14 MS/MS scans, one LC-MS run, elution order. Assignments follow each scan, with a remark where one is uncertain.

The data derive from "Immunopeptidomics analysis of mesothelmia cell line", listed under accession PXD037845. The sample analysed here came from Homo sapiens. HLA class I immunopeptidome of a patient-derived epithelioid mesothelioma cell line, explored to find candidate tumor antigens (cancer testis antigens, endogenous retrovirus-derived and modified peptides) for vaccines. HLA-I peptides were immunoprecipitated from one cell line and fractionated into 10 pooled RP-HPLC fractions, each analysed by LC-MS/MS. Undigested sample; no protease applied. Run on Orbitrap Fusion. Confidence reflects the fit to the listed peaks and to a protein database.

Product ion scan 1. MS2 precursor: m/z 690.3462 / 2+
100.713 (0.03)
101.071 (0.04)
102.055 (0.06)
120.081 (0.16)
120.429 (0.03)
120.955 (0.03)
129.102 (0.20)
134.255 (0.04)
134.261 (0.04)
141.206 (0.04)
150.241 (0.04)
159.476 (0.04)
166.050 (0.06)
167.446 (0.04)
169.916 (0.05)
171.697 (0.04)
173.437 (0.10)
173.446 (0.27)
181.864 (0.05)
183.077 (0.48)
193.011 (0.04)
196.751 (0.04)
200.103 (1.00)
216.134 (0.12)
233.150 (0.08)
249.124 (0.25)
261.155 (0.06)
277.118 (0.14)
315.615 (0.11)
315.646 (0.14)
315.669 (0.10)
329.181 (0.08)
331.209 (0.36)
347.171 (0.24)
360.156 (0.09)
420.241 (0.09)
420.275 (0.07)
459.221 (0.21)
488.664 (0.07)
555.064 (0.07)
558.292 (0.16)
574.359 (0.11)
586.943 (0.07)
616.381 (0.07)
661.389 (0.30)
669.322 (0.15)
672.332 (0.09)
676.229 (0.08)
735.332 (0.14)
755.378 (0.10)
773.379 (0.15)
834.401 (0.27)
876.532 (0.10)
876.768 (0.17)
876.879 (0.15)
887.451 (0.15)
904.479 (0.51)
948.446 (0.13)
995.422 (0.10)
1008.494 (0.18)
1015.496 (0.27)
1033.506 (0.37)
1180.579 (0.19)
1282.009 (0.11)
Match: AQFEGGESKVNTL (prob. 0.98)
Ions assigned:
mz,ion
101.071,imm(Q)
102.055,imm(E)
120.081,imm(F)
183.077,b2-NH3
200.103,b2
216.134,int. SK
233.150,y2
249.124,int. FE-CO
277.118,int. FE
329.181,y3-H2O
347.171,b3
574.359,y5
661.389,y6
887.451,y9-NH3
904.479,y9
1015.496,b10-H2O
1033.506,b10
1180.579,y11

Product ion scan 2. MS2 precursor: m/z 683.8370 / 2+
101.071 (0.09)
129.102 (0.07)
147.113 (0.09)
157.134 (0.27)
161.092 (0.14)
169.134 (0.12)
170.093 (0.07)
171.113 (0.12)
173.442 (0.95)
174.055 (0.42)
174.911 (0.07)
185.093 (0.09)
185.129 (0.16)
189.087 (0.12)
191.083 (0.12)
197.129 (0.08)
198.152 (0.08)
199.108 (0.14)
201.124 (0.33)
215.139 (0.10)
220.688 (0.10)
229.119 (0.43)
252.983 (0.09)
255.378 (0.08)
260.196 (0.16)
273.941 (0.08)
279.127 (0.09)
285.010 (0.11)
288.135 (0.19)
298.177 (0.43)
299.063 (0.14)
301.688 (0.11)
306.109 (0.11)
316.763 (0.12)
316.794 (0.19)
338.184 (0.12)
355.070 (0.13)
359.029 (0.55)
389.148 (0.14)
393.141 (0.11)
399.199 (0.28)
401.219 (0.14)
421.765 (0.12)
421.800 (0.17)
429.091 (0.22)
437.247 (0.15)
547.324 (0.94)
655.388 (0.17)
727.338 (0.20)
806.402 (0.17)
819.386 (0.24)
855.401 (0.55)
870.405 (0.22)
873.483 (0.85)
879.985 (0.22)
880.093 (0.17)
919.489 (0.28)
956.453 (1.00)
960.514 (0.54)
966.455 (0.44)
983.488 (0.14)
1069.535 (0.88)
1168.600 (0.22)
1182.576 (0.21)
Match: not identified

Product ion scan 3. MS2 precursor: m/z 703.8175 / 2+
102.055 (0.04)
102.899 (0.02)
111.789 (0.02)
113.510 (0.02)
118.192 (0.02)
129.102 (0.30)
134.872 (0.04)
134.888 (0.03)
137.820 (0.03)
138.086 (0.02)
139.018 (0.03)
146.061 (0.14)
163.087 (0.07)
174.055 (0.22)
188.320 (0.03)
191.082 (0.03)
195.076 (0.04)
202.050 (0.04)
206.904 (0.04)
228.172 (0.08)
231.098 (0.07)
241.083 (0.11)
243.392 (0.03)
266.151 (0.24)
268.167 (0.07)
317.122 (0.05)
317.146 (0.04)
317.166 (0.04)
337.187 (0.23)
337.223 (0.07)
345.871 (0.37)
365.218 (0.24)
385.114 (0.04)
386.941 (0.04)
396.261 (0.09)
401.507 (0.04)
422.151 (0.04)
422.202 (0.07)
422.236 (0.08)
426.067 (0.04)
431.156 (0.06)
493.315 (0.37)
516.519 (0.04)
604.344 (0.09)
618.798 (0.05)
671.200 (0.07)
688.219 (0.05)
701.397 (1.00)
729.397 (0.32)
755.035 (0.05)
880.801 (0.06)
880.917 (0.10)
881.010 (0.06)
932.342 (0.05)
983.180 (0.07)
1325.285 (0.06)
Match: none found

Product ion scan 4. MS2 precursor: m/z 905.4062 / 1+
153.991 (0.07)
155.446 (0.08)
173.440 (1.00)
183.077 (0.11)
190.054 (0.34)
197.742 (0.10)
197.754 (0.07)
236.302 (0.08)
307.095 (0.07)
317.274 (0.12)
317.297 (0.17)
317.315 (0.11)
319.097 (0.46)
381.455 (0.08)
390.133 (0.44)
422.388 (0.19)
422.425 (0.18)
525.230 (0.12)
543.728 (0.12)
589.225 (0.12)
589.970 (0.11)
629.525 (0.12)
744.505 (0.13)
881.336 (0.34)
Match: [Acetyl]-M[Oxidation]EAQAQGL (prob. 0.85)
Ions assigned:
mz,ion
190.054,b1
319.097,b2
390.133,b3
525.230,b5-CH4SO
589.225,b5

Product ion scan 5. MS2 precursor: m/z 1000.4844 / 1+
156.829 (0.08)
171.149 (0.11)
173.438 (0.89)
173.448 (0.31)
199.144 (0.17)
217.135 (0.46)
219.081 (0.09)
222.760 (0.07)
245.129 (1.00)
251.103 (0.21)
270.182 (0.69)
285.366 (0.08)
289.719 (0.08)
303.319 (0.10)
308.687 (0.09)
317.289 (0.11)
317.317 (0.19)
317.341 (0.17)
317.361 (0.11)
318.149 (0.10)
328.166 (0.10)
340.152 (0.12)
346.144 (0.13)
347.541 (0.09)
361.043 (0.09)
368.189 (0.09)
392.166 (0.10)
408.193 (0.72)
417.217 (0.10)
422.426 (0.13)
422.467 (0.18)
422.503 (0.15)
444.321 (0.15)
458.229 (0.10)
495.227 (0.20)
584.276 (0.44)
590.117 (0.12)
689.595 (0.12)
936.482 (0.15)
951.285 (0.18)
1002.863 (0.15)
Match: VVAM[Oxidation]PFYSA (prob. 0.85)
Ions assigned:
mz,ion
171.149,a2
199.144,b2
270.182,b3
340.152,y3
417.217,b4
584.276,y5
936.482,prec-CH4SO

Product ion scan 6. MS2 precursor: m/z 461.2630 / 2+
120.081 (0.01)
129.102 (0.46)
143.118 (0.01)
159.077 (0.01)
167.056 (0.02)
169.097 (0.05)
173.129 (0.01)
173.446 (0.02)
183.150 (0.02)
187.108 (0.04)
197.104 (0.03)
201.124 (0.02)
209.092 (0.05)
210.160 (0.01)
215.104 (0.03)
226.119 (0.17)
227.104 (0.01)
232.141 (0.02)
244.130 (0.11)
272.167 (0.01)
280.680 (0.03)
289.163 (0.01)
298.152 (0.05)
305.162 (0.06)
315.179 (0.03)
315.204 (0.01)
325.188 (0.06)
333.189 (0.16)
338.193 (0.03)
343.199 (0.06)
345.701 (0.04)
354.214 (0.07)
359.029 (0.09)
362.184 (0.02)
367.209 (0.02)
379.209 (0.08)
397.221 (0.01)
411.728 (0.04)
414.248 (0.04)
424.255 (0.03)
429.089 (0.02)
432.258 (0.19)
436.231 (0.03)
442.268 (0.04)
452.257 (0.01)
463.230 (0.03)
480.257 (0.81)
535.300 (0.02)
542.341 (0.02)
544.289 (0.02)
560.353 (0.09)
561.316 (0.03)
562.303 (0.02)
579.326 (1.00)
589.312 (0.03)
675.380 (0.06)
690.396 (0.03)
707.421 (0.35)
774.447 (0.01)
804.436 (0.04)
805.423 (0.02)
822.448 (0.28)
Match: VDKVTGRF (prob. 0.95)
Ions assigned:
mz,ion
120.081,imm(F)
159.077,int. TG
173.129,int. VT-CO
187.108,a2
201.124,int. VT
215.104,b2
244.130,int. DK
305.162,y2-NH3
315.179,int. TGR
315.204,a3
325.188,b3-H2O
343.199,b3
345.701,y6-NH3++
354.214,y6++
362.184,y3-NH3
379.209,y3
411.728,y7++
414.248,int. VTGR
424.255,b4-H2O
442.268,b4
452.257,prec-H2O++
463.230,y4-NH3
480.257,y4
561.316,y5-H2O
562.303,y5-NH3
579.326,y5
690.396,y6-NH3
707.421,y6
804.436,y7-H2O
805.423,y7-NH3
822.448,y7

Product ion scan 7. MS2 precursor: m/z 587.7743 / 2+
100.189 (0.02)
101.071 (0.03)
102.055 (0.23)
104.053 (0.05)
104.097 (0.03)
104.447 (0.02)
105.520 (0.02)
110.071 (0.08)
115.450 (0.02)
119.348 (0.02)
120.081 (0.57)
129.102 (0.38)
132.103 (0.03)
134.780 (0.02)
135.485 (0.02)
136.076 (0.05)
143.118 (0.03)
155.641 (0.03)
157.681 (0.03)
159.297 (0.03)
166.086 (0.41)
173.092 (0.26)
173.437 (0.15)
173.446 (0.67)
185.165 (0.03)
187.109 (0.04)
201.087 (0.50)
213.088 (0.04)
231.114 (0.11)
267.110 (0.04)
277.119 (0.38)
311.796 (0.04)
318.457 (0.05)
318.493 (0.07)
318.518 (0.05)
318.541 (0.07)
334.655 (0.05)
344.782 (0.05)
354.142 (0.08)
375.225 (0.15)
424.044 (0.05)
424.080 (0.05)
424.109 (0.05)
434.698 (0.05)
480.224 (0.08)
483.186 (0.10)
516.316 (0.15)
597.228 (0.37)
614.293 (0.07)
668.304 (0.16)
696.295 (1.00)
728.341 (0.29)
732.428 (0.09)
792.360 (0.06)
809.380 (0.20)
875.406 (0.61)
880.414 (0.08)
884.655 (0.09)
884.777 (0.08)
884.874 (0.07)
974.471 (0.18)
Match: SEHENVLAEF (prob. 0.98)
Ions assigned:
mz,ion
102.055,imm(E)
110.071,imm(H)
120.081,imm(F)
166.086,y1
277.119,y2-H2O
354.142,b3
480.224,int. HENV
483.186,b4
597.228,b5
668.304,a6
696.295,b6
792.360,b7-NH3
809.380,b7
880.414,b8

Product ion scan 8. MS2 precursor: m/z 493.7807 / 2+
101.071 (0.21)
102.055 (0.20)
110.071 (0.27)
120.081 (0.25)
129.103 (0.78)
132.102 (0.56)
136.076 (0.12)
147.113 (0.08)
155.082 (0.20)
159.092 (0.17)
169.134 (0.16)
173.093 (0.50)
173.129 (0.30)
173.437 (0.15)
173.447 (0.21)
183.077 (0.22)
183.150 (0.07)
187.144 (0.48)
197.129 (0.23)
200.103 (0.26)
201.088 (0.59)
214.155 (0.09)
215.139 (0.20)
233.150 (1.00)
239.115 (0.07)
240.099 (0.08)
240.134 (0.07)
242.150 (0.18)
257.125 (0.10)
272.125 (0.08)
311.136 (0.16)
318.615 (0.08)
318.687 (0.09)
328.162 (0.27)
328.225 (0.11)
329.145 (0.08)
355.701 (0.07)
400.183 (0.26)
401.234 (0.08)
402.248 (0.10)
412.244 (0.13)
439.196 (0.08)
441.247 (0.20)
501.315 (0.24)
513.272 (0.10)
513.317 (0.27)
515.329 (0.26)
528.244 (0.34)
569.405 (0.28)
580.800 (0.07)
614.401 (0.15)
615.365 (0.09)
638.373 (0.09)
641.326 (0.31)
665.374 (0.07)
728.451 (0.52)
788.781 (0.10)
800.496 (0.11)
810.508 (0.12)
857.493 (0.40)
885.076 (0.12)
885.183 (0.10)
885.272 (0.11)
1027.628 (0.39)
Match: AEAQQLITI (prob. 0.98)
Ions assigned:
mz,ion
101.071,imm(Q)
102.055,imm(E)
132.102,y1
173.093,a2
183.077,b2-H2O
201.088,b2
215.139,y2-H2O
233.150,y2
272.125,b3
311.136,int. EAQ-H2O
328.162,int. AQQ
328.225,y3-H2O
329.145,int. EAQ
400.183,b4
441.247,int. AQQL
528.244,b5
641.326,b6

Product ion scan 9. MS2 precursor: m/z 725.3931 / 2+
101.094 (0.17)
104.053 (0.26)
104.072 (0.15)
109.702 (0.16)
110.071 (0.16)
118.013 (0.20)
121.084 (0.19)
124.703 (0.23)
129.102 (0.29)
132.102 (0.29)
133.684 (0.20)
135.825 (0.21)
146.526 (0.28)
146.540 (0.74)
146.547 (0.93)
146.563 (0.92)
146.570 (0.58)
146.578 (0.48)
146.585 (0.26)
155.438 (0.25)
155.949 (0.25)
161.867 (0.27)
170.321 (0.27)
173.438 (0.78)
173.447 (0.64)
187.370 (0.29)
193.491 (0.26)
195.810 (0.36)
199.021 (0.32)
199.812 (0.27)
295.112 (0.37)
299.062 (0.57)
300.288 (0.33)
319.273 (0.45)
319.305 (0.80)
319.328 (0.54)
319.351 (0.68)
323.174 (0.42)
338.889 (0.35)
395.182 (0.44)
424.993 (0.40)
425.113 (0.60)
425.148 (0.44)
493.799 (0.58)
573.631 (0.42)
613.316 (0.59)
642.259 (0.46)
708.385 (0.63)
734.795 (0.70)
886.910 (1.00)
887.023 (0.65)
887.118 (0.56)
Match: unknown

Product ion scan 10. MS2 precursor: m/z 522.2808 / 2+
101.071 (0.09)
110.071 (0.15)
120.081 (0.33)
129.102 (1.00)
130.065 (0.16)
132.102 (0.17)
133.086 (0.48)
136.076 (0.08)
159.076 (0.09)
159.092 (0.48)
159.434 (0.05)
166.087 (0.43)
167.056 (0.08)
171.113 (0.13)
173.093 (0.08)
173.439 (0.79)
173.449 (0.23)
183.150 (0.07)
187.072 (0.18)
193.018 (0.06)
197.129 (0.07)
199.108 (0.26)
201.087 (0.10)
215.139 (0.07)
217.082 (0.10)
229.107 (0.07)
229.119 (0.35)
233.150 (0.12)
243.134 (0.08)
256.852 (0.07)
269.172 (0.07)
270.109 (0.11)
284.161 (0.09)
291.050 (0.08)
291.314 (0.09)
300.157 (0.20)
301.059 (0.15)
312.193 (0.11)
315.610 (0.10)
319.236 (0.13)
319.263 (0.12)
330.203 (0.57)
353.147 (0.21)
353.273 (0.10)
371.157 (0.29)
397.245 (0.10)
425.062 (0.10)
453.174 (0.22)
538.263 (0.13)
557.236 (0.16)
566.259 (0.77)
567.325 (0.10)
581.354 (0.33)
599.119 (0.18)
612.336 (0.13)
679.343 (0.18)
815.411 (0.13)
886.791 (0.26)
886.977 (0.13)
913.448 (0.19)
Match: not identified

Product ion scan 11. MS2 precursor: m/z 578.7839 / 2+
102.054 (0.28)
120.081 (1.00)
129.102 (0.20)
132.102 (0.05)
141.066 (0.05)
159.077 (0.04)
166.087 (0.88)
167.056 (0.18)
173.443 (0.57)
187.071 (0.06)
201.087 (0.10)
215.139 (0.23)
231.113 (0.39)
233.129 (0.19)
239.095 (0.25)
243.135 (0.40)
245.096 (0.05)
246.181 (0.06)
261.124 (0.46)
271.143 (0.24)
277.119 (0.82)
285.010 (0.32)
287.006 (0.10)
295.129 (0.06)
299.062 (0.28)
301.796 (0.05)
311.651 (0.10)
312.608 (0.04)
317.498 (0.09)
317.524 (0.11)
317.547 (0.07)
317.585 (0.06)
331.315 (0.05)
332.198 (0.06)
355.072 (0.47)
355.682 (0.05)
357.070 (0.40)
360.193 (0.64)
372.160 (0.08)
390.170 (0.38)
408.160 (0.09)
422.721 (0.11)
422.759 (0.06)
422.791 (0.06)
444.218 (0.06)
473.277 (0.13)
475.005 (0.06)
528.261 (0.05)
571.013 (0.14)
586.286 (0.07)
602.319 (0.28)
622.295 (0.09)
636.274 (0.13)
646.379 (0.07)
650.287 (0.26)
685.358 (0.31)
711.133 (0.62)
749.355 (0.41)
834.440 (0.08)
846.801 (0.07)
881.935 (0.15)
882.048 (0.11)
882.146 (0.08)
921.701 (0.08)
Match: IEM[Oxidation]PYVIEF (prob. 0.95)
Ions assigned:
mz,ion
102.054,imm(E)
120.081,imm(F)
166.087,y1
215.139,a2
243.135,b2
277.119,y2-H2O
295.129,y2
360.193,int. PYV
372.160,b3-H2O
390.170,b3
408.160,int. M[Oxidation]PY
473.277,int. PYVI
586.286,b5-CH4SO
602.319,int. PYVIE
622.295,a5
650.287,b5
685.358,b6-CH4SO
749.355,b6

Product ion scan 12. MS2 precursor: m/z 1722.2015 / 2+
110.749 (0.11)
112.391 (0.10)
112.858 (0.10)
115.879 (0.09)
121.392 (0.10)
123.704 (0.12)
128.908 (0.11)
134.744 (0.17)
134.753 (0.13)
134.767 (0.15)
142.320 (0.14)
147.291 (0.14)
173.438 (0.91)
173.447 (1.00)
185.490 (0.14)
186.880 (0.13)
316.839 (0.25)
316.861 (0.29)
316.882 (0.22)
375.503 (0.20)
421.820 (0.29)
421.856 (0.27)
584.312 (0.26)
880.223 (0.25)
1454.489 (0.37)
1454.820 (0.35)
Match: unknown

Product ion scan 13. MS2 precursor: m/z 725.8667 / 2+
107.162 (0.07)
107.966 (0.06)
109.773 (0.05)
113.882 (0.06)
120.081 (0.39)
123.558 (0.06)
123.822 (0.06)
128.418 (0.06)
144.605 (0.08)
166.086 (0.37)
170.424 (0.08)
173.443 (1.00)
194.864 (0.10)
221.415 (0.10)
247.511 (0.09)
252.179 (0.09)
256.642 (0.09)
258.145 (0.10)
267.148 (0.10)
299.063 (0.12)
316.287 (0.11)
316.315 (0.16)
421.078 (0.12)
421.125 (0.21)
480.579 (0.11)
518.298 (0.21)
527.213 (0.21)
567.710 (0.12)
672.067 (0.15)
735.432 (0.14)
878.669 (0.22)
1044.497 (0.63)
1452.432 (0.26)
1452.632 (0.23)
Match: KEFLPEGQDIGAF (prob. 0.90)
Ions assigned:
mz,ion
120.081,imm(F)
166.086,y1
258.145,b2
518.298,b4
527.213,int. PEGQD
1044.497,b9

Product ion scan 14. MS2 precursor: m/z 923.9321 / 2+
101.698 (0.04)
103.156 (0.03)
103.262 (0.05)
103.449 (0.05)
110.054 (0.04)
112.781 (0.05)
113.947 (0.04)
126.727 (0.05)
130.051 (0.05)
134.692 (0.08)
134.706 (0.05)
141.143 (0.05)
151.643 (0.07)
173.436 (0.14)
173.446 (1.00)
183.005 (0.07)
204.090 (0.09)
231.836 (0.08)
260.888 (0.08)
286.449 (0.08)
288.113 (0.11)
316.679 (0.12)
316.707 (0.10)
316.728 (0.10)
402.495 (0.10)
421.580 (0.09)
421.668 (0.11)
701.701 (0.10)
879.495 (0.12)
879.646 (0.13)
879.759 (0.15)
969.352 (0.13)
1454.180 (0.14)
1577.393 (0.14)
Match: no reliable match